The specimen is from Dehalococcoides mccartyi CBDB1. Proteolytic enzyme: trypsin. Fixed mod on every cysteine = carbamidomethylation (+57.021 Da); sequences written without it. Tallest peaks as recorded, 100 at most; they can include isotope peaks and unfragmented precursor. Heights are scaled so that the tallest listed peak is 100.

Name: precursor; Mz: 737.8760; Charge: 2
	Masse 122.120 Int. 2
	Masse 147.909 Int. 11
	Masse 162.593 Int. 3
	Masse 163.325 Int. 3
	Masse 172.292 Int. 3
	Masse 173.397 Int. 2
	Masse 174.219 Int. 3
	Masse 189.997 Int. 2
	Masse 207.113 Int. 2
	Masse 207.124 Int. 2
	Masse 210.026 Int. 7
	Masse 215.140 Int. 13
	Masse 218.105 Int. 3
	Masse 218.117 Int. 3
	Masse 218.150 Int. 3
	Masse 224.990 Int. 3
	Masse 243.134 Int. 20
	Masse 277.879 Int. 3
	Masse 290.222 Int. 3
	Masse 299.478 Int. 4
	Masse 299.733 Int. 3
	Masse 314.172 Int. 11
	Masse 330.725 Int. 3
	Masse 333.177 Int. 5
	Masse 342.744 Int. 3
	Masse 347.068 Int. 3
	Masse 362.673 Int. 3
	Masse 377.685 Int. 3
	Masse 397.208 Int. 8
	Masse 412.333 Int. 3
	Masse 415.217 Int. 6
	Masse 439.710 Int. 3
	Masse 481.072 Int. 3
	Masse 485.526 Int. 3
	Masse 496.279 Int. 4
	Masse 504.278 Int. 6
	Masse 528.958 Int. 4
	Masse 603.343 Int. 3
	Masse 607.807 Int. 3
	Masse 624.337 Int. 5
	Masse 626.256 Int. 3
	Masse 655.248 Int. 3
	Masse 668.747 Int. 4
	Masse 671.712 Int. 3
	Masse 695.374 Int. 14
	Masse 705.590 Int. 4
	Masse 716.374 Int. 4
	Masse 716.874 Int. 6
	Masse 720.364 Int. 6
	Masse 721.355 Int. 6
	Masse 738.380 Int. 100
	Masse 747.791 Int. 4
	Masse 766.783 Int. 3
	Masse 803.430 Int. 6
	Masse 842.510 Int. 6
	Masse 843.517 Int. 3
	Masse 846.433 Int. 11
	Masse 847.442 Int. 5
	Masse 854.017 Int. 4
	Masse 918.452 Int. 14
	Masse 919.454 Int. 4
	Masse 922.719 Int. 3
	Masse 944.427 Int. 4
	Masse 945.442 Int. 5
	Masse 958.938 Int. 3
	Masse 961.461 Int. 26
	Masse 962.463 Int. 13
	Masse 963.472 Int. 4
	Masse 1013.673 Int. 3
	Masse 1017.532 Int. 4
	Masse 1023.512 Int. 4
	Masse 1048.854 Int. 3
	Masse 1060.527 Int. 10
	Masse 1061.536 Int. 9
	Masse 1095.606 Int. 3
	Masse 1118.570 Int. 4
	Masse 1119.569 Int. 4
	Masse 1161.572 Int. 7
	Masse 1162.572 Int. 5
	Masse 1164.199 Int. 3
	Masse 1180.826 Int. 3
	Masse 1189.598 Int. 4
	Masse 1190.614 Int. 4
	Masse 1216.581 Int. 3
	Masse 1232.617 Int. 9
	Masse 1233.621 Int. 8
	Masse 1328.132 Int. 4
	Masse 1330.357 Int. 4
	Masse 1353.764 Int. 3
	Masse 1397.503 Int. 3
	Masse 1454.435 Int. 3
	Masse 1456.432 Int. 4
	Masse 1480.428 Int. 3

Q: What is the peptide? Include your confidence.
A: IEATVDGGEVK[Carbamyl]DAK
Assignment confidence: 0.90
Alternative assignments: none

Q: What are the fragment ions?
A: 218.150 = y2 +AK | 333.177 = y3 +D | 504.278 = y4 +K[Carbamyl] | 603.343 = y5 +V | 846.433 = y8 +GGE | 961.461 = y9 +D | 1060.527 = y10 +V | 1161.572 = y11 +T | 1232.617 = y12 +A | 243.134 = b2 +IE | 314.172 = b3 +A | 415.217 = b4 +T | 944.427 = y9-17 | 607.807 = y12-18^2+ | 397.208 = b4-18 | 496.279 = b5-18 | 215.140 = a2 | 847.442 = y8 M+1 | 962.463 = y9 M+1 | 963.472 = y9 M+2 | 1061.536 = y10 M+1 | 1162.572 = y11 M+1 | 1233.621 = y12 M+1

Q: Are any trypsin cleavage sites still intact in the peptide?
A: Missed cleavages: none.

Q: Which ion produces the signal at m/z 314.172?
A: m/z 314.172 is labelled b3, which refers to the first 3 residues (IEA), charge 1+.